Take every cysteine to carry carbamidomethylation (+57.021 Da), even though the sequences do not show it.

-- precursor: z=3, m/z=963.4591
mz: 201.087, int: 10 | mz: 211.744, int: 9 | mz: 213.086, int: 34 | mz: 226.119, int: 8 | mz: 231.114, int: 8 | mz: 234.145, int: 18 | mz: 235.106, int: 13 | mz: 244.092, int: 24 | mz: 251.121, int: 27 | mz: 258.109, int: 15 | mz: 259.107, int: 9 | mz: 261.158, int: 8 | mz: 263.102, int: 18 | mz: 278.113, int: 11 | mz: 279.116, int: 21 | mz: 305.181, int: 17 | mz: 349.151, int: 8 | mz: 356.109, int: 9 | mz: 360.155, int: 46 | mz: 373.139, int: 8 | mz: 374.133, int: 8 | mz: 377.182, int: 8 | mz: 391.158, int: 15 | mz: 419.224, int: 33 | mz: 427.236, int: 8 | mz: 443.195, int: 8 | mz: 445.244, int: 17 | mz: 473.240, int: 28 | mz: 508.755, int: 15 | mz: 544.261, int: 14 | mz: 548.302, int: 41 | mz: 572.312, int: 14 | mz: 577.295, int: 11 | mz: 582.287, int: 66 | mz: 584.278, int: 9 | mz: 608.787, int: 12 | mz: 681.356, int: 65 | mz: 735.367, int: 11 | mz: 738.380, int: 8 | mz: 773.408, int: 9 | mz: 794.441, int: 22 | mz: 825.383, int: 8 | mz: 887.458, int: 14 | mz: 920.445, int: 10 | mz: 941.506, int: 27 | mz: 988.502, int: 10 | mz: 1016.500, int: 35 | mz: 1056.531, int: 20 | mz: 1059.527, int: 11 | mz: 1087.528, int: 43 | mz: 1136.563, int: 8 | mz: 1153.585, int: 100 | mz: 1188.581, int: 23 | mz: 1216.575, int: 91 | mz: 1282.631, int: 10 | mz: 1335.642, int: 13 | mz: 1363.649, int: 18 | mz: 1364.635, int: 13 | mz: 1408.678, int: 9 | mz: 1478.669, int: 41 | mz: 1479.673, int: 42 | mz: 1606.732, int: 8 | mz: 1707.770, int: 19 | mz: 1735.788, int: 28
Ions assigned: 234.145 is y2+, 305.181 is y3+, 419.224 is y4+, 582.287 is y5+, 681.356 is y6+, 794.441 is y7+, 941.506 is y8+, 1056.531 is y9+, 1153.585 is y10+, 577.295 is y10++, 1282.631 is y11+, 279.116 is b2+, 548.302 is b4+, 773.408 is b6+, 887.458 is b7+, 1016.500 is b8+, 508.755 is b8++, 1087.528 is b9+, 544.261 is b9++, 1216.575 is b10+, 608.787 is b10++, 1363.649 is b11+, 1478.669 is b12+, 1606.732 is b13+, 1735.788 is b14+, 1136.563 is y10-NH3+, 251.121 is a2+, 988.502 is a8+, 1188.581 is a10+, 1335.642 is a11+, 1707.770 is a14+, 201.087 is int(EA), 213.086 is int(PD), 226.119 is int(PQ), 235.106 is int(FD-CO), 244.092 is int(NE), 258.109 is int(QE), 261.158 is int(FI), 263.102 is int(FD), 278.113 is int(YN), 349.151 is int(YNA), 360.155 is int(PDF), 377.182 is int(VYN), 391.158 is int(FDQ), 473.240 is int(PDFI), 735.367 is int(PDFIVY), 1479.673 is b12+ iso1
Interpretation: MFIRPQNEAEFDQEPDFIVYNASK, secure
Modifications: none
Calculated monoisotopic mass: 2887.3487 Da
Precursor error: +2.3 ppm
Matched intensity: 88%
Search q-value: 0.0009
Specificity: one end was not made by the enzyme
Order not fixed by the main ion series: M1-F2, I3-R4, P5-Q6, S23-K24

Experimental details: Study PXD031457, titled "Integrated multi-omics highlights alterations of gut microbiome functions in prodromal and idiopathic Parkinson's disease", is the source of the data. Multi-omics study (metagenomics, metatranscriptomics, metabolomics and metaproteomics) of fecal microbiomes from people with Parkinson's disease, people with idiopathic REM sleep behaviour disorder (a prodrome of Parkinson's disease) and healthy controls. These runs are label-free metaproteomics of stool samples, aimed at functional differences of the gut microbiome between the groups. Experimental condition: organism: human gut metagenome; material: feces. Peptides were generated by digestion with trypsin. Mass spectrometer: Q Exactive HF.